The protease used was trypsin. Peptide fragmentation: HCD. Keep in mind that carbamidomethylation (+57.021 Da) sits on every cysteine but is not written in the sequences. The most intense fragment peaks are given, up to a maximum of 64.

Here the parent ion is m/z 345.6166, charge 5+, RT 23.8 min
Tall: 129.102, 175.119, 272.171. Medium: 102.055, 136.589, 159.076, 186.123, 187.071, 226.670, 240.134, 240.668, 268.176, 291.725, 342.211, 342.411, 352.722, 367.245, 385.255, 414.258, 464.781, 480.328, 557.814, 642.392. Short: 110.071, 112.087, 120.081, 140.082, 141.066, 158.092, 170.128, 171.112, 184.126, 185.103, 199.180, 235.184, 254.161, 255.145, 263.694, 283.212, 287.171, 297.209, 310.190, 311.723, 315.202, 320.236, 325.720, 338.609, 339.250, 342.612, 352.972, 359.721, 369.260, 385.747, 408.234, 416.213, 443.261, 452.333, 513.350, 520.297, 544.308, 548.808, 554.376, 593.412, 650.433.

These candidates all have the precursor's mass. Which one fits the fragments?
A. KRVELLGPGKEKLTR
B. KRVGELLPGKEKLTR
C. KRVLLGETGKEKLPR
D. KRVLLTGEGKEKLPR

Option: C; peptide: KRVLLGETGKEKLPR. Ion matches (b and y): 3 for A, 5 for B, 11 for C and 9 for D.

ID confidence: almost certain
Ions assigned: 175.119 -> y1; 272.171 -> y2; 136.589 -> y2^2; 385.255 -> y3; 513.350 -> y4; 642.392 -> y5; 385.747 -> y6^2; 414.258 -> y7^2; 464.781 -> y8^2; 310.190 -> y8^3; 557.814 -> y10^2; 158.092 -> y1-NH3; 254.161 -> y2-H2O; 255.145 -> y2-NH3; 520.297 -> y9-H2O^2; 548.808 -> y10-H2O^2; 268.176 -> b2-NH3; 367.245 -> b3-NH3; 184.126 -> b3-NH3^2; 480.328 -> b4-NH3; 240.668 -> b4-NH3^2; 593.412 -> b5-NH3; 297.209 -> b5-NH3^2; 650.433 -> b6-NH3; 325.720 -> b6-NH3^2; 342.211 -> precursor-NH3^5; 141.066 -> int(TG-H2O); 159.076 -> int(TG); 171.112 -> int(LG); 186.123 -> int(GK); 187.071 -> int(GE); 287.171 -> int(TGK); 369.260 -> int(RVL); 416.213 -> int(ETGK); 443.261 -> int(GKEK); 102.055 -> immonium E; 112.087 -> immonium R-NH3; 342.411 -> precursor-NH3^5 isotope; 342.612 -> precursor-NH3^5 2nd isotope